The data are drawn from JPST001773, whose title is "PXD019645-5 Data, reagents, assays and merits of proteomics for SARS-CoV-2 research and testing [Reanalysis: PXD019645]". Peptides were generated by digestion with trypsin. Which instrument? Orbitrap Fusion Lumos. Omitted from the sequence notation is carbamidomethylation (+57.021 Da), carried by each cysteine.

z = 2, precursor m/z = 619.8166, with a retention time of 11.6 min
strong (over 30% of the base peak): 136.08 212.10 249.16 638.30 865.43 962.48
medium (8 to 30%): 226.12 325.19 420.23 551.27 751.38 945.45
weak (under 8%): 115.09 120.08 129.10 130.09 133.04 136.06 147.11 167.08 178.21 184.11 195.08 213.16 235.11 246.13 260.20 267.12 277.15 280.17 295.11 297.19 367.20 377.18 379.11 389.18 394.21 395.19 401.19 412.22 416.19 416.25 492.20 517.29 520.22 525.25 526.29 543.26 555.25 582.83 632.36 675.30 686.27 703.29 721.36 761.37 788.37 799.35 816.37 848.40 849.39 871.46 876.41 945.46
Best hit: YIPNISMCLK
Probability: 0.99
Competing matches: none
Precursor error: -1.0 ppm; Bonds covered: 8 of 9; Order not shown by the fragments: Y1-I2
Ions assigned:
| m/z | ion |
|---|---|
| 147.11 | y(1) +K |
| 260.20 | y(2) +L |
| 420.23 | y(3) +C |
| 551.27 | y(4) +M |
| 638.30 | y(5) +S |
| 751.38 | y(6) +I |
| 865.43 | y(7) +N |
| 962.48 | y(8) +P |
| 277.15 | b(2) +YI |
| 129.10 | y(1)-H2O |
| 130.09 | y(1)-NH3 |
| 848.40 | y(7)-NH3 |
| 945.45 | y(8)-NH3 |
| 249.16 | a(2) |
| 184.11 | int PN-CO |
| 212.10 | int PN |
| 325.19 | int IPN |
| 379.11 | int SMC |
| 412.22 | int PNIS |
| 703.29 | int PNISMC |
| 133.04 | immonium C(cam) |
| 136.08 | immonium Y |